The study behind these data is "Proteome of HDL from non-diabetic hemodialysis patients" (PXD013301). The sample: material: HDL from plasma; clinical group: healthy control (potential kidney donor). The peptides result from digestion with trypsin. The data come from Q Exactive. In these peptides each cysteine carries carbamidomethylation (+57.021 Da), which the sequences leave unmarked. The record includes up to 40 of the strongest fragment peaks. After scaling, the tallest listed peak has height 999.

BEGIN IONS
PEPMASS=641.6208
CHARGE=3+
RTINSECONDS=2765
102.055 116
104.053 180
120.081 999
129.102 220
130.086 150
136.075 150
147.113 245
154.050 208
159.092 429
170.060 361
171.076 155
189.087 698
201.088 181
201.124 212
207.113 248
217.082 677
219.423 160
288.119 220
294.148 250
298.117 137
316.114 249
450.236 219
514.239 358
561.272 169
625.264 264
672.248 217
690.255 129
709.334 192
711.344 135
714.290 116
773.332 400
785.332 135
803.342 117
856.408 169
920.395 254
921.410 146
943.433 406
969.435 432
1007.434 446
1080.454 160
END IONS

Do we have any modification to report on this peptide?
Yes, it carries oxidation on M16.

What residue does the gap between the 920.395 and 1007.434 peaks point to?
The gap comes to 87.039. The residue that fits is serine (S), residue mass 87.032.

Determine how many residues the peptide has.
It has 17 residues.

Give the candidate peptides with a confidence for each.
SEAEDASLLSFMQGYM[Oxidation]K
Match confidence: 0.99

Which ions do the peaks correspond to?
| m/z | ion |
|---|---|
| 102.055 | immonium E |
| 104.053 | immonium M |
| 120.081 | immonium F |
| 129.102 | y1-H2O |
| 130.086 | y1-NH3 |
| 136.075 | immonium Y |
| 147.113 | y1 |
| 189.087 | a2 |
| 201.088 | EA internal |
| 201.124 | SL internal |
| 217.082 | b2 |
| 288.119 | b3 |
| 294.148 | y2 |
| 316.114 | AED internal |
| 450.236 | y4-CH4SO |
| 625.264 | y5-NH3 |
| 672.248 | b7-H2O |
| 690.255 | b7 |
| 709.334 | y6-CH4SO |
| 773.332 | y6 |
| 785.332 | b8-H2O |
| 803.342 | b8 |
| 856.408 | y7-CH4SO |
| 920.395 | y7 |
| 943.433 | y8-CH4SO |
| 1007.434 | y8 |

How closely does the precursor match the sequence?
Computed m/z 641.6219, giving -1.7 ppm error.

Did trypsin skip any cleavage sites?
Zero missed sites.

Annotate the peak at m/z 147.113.
For m/z 147.113, the assignment is y1: the last residue (K), charge 1+.